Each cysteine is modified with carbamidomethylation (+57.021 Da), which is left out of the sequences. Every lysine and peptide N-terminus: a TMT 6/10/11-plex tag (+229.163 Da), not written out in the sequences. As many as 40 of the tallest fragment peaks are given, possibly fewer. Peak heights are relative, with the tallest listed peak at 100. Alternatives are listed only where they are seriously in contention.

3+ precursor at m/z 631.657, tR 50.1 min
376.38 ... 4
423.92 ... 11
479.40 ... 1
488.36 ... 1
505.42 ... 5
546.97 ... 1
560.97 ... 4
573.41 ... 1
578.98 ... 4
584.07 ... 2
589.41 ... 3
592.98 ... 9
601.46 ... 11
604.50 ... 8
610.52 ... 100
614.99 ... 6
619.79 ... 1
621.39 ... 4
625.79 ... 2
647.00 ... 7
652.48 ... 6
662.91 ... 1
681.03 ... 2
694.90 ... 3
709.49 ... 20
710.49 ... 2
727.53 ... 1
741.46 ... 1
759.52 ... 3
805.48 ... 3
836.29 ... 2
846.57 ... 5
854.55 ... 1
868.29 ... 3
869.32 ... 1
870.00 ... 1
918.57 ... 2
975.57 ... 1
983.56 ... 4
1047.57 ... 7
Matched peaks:
376.38: y1 +K
505.42: y2 +E
652.48: y3 +F
709.49: y4 +G
846.57: y5 +H
423.92: y5^2
975.57: y6 +E
647.00: y9^2 +M(+15.99)GL
601.46: b4
805.48: b6 +M(+15.99)G
918.57: b7 +L
1047.57: b8 +E
592.98: b9^2 +H
621.39: b10^2 +G
694.90: b11^2 +F
710.49: y4 13C
Best match: AGQDM(+15.99)GLEHGFEK (confident)
Chemical formula: C76[13C]8H131N19[15N]2O26S; Intensity explained: 39%; Bond coverage: 8 of 12; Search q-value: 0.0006; Organism: Homo sapiens; Order taken from the database: A1-D4, M5-G6

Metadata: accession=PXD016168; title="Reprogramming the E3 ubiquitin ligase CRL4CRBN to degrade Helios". Sample organism: Homo sapiens. Proteolytic enzyme: trypsin. Measured on Orbitrap Fusion Lumos (CID). Fragment m/z values are accurate only to about 0.5.